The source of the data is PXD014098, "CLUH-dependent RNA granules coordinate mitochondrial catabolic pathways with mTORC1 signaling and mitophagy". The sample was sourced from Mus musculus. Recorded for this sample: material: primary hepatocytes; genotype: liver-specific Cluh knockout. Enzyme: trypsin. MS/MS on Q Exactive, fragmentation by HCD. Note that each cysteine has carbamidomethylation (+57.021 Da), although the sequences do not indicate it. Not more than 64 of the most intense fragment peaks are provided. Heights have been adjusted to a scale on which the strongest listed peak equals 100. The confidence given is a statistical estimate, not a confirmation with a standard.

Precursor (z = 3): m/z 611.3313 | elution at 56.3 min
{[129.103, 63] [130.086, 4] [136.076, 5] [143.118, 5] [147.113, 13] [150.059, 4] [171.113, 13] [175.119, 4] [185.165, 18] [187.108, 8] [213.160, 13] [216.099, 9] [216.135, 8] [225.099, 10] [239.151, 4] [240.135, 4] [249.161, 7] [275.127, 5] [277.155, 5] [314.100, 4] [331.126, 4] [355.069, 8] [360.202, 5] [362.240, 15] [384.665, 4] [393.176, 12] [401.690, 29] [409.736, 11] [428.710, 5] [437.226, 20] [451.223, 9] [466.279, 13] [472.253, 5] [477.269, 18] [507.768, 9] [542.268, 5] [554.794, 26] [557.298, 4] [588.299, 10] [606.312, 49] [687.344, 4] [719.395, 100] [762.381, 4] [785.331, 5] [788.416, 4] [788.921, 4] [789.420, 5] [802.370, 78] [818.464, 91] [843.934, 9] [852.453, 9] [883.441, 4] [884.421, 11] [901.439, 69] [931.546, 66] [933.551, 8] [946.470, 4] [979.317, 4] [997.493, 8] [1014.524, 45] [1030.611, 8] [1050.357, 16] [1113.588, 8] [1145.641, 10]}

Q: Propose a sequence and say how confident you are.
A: KQSQSQDVLVLEDSKK
Certainty: firm, 99%

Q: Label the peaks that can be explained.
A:
147.11	y1
362.24	y3
477.27	y4
606.31	y5
719.40	y6
360.20	y6++
818.46	y7
409.74	y7++
931.55	y8
466.28	y8++
1030.61	y9
1145.64	y10
788.42	y14++
852.45	y15++
472.25	b4
687.34	b6
802.37	b7
401.69	b7++
901.44	b8
451.22	b8++
1014.52	b9
507.77	b9++
1113.59	b10
557.30	b10++
129.10	y1-H2O
130.09	y1-NH3
588.30	y5-H2O
843.93	y15-NH3++
239.15	b2-H2O
240.14	b2-NH3
393.18	b7-NH3++
884.42	b8-NH3
997.49	b9-NH3
185.17	internal VL-CO
213.16	internal VL
216.10	internal QS
216.14	internal SK
331.13	internal SQD
788.92	y14++ isotope
789.42	y14++ 2nd isotope

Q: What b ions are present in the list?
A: b4, b6, b7, b8, b9 and b10.

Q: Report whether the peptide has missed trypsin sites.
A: The count is 2, after K1 and K15.

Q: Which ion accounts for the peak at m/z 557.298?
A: m/z 557.298, ion b10++, the first 10 residues (KQSQSQDVLV), charge 2+.

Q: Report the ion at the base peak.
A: That's y6 at m/z 719.395, in other words the last 6 residues (LEDSKK), charge 1+.